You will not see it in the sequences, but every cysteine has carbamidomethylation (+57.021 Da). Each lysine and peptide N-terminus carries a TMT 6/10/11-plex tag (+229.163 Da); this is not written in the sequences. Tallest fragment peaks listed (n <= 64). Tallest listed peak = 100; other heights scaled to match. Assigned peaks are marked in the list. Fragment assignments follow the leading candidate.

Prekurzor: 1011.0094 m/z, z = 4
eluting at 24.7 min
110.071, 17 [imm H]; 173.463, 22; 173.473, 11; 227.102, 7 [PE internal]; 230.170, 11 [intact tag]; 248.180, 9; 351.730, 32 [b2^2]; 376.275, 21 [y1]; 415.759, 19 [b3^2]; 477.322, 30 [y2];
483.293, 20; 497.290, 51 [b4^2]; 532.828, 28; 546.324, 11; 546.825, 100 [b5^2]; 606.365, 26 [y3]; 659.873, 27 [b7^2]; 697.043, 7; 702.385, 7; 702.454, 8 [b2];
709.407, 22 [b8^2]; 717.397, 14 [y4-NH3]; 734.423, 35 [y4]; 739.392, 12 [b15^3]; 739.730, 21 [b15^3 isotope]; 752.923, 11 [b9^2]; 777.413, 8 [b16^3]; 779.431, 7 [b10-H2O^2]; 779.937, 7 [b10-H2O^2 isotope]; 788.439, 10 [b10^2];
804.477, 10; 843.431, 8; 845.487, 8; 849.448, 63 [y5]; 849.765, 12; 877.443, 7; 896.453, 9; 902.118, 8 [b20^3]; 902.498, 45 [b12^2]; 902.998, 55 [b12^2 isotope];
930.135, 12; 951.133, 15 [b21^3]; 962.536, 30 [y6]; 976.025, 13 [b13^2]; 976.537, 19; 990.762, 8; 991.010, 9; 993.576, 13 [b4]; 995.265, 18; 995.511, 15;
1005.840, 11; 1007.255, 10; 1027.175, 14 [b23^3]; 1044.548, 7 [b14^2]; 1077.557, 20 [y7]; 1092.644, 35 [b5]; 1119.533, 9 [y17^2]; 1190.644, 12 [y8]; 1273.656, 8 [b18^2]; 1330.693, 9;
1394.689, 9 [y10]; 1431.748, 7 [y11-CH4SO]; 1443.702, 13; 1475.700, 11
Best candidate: KDQYVPEVSALDFHQNSETGM(+15.99)LDIDQETK
Posterior probability: 99%
Mods: oxidation on M21
Formula: C167[13C]12H281N40[15N]3O60S
Calculated monoisotopic mass: 4040.0293 Da
Precursor mass error: -5.2 ppm
Share of listed intensity explained: 74%
Bonds covered: 24 of 28
Protein: 40S ribosomal protein S17-like protein (CTHT_0037790, G0S871)
Position in protein: 81-109
Species: Chaetomium thermophilum
Measured neutral mass: 4040.008 Da
Order taken from the database: K1-D2, P6-E7, L11-D12, S17-E18

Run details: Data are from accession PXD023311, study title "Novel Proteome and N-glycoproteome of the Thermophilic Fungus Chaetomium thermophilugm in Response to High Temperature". Organism: Thermochaetoides thermophila. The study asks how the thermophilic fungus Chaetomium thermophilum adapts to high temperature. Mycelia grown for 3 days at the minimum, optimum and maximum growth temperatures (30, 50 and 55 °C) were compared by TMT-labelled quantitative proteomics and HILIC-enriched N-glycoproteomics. The sample: strain: CGMCC 3.17990; material: mycelium; medium: CCM medium; time: 3 days growth; temperature: 30, 50 and 55 °C mixed in one TMT set; fraction: 11. The peptides result from digestion with trypsin. The peptide ions were fragmented by HCD; the mass spectrometer was Q Exactive Plus.